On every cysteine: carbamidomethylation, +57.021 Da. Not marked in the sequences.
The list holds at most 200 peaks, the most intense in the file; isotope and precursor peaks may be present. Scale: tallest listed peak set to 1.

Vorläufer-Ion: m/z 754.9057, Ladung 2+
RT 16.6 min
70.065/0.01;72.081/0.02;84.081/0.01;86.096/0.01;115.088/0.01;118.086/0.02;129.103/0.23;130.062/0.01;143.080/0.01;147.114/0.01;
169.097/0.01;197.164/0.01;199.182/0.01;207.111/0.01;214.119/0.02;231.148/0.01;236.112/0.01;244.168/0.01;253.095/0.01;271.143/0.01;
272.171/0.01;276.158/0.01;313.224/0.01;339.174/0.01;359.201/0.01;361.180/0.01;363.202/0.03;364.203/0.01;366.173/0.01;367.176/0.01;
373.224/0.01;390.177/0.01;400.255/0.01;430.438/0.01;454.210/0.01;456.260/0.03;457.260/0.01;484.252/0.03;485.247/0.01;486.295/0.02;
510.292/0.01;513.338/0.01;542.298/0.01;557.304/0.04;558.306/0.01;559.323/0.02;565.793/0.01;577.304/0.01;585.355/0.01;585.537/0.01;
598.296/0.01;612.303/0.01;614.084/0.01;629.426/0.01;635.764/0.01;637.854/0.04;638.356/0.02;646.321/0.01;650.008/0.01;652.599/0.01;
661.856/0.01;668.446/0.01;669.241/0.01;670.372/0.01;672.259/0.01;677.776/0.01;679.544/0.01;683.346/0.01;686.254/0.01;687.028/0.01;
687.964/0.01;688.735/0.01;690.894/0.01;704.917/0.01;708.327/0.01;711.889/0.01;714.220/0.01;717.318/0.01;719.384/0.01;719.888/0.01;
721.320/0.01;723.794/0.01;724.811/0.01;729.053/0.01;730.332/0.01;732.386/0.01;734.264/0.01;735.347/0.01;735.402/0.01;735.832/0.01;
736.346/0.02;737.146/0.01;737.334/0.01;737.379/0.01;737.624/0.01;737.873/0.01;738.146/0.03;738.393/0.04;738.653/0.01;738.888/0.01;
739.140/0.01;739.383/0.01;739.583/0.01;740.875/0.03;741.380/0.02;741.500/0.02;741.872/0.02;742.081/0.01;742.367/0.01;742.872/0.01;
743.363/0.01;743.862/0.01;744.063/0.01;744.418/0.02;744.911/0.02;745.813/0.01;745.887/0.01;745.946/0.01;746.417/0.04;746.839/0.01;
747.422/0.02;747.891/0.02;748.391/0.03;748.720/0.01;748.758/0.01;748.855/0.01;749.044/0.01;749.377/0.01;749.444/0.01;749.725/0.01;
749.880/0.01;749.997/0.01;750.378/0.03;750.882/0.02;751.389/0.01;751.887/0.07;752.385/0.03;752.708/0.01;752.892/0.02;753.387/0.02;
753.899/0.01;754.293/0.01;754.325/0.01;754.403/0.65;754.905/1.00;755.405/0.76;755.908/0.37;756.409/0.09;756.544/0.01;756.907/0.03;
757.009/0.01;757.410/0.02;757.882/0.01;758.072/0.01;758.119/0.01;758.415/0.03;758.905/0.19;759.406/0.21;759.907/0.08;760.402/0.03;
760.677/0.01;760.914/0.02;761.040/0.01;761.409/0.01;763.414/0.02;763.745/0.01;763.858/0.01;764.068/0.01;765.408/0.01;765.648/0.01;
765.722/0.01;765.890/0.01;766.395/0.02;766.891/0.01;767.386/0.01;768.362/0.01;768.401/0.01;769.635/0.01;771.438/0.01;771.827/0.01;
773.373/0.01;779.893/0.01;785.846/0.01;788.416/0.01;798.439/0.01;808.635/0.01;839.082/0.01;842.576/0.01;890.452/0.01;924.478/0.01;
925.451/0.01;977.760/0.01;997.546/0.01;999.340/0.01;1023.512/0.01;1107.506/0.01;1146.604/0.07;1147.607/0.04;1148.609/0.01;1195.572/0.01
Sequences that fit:
- SFKPVYSDVPIEK (0.70)
Measured neutral mass: 1507.797 Da
Ions assigned: immonium P (70.065); immonium V (72.081); immonium K-NH3 (84.081); immonium L/I (86.096); y1-H2O+ (129.103); y1+ (147.114); a2+ (207.111); y2+ (276.158); b3+ (363.202); b3+ 13C (364.203); b8-NH3++ (454.210); y4+ (486.295); b5-NH3+ (542.298); b5+ (559.323); y5+ (585.355); y11++ (637.854); y11++ 13C (638.356); precursor-H2O++ (745.887); precursor++ (754.905); precursor++ 13C (755.405); precursor++ 13C2 (755.908); precursor++ 13C3 (756.409); b9+ (1023.512); y10+ (1146.604); y10+ 13C (1147.607); y10+ 13C2 (1148.609)

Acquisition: The enzyme used for digestion was trypsin. Frag. method: CID.